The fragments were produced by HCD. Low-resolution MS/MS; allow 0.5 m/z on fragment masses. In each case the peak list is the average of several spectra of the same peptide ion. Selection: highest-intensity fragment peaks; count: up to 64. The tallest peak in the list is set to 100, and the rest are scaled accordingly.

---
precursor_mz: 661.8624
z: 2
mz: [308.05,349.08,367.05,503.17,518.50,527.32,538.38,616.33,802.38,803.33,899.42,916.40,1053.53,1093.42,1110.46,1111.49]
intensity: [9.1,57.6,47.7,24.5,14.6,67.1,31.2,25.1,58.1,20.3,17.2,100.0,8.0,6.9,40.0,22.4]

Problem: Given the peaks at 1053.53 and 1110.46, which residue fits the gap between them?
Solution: A gap of 56.93 fits glycine (G), residue mass 57.02.

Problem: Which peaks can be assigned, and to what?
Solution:
y5	616.33
y7	802.38
y8	916.40
y9	1053.53
y9^2	527.32
y10	1110.46
y8-NH3	899.42
y10-NH3	1093.42
b5-H2O or y4	503.17
b10^2 or y9-H2O^2	518.50
y10+i	1111.49

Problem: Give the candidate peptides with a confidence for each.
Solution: VLGHNGEINTLR
Reliability: 0.99

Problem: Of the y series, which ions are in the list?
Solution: y5, y7, y8, y9 and y10.

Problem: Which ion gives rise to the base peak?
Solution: Ion: y8. m/z: 916.40. Corresponds to the last 8 residues (NGEINTLR), charge 1+.